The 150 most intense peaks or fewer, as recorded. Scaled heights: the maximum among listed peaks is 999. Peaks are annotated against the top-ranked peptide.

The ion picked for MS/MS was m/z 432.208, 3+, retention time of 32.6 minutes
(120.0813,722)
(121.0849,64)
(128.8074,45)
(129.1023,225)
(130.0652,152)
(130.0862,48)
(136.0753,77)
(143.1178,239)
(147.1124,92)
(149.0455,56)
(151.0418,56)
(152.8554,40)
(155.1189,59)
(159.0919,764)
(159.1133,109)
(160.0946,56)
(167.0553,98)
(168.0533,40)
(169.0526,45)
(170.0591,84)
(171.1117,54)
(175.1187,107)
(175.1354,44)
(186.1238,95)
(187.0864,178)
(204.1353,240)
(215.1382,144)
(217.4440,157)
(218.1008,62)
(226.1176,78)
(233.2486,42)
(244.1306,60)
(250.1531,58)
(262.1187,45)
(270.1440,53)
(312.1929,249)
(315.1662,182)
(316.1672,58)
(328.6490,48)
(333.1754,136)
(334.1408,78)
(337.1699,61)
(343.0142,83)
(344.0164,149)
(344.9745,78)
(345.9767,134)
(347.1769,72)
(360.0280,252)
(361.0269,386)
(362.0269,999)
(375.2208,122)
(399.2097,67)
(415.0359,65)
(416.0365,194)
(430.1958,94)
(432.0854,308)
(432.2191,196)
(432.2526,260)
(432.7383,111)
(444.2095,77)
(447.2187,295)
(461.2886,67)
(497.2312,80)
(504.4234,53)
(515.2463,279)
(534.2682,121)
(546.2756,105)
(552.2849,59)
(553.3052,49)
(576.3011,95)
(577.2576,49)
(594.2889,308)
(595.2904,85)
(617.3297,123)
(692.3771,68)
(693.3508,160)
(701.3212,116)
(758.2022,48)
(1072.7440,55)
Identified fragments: 147.11 [y1 +K], 333.18 [y2 +E[+57.0215]], 447.22 [y3 +N], 594.29 [y4 +F], 244.13 [b2 +KD], 315.17 [b3 +A], 444.21 [b4 +E], 515.25 [b5 +A], 701.32 [b6 +W], 129.10 [y1-H2O], 130.09 [y1-NH3], 430.20 [y3-NH3], 577.26 [y4-NH3], 226.12 [b2-H2O], 497.23 [b5-H2O], 120.08 [F immonium], 159.09 [W immonium], 121.08 [F immonium+i], 160.09 [W immonium+i], 316.17 [b3+i], 595.29 [y4+i]
Call: KDAEAWFNE[+57.0215]K, moderate or KDAEAWFNEK[+57.0215], very weak

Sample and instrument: The sample is from Homo sapiens. The protease used was trypsin. Instrument used: Q Exactive. Fragmentation used: HCD.